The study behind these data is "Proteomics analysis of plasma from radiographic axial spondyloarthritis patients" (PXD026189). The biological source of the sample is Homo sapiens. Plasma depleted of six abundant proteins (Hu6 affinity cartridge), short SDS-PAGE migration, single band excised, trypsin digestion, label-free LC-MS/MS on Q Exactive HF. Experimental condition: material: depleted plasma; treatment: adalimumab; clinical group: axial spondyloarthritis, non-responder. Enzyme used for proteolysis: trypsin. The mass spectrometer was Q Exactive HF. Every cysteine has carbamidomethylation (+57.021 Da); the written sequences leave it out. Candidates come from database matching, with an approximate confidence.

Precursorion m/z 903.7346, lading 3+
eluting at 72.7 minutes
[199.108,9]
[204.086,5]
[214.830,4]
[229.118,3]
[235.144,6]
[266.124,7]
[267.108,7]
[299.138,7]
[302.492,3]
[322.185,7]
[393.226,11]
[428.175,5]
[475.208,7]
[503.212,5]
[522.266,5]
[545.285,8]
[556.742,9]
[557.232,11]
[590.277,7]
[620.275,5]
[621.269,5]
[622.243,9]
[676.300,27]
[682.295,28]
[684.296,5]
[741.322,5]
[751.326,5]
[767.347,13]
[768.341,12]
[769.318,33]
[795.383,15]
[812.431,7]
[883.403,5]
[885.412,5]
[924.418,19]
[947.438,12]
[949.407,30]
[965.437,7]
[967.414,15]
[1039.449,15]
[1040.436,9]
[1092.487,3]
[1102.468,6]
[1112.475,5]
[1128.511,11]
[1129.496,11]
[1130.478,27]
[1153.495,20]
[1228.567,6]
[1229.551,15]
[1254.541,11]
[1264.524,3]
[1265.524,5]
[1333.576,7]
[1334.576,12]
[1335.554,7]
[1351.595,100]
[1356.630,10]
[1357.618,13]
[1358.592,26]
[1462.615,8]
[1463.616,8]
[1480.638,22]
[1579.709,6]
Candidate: HQ[Deamidated]PQ[Deamidated]EFPTYVEPTNDEICEAFR
Probability correct: 95%
Modifications: deamidation on Q2 and deamidation on Q4; Chemical formula: C119H169N29O42S; Calculated mass: 2708.1701 Da; Mass error: +4.4 ppm; Bond coverage: 16 of 21; Neutral mass: 2708.182 Da
Fragment matches: int PT at 199.108; int VE at 229.118; b2 at 267.108; y2 at 322.185; y3 at 393.226; int PTND at 428.175; b8-H2O(2+) at 475.208; int PQ[Deamidated]EF at 503.212; y4 at 522.266; b9-H2O(2+) at 556.742; b9-NH3(2+) at 557.232; b5 at 622.243; y11(2+) at 676.300; y5 at 682.295; a6 at 741.322; b6 at 769.318; y6 at 795.383; y7 at 924.418; b8-H2O at 949.407; b8 at 967.414; y8 at 1039.449; b9-H2O at 1112.475; b9 at 1130.478; y9 at 1153.495; b10 at 1229.551; y10 at 1254.541; y11-H2O at 1333.576; y11-NH3 at 1334.576; y11 at 1351.595; b11 at 1358.592; y12-H2O at 1462.615; y12-NH3 at 1463.616; y12 at 1480.638; y13 at 1579.709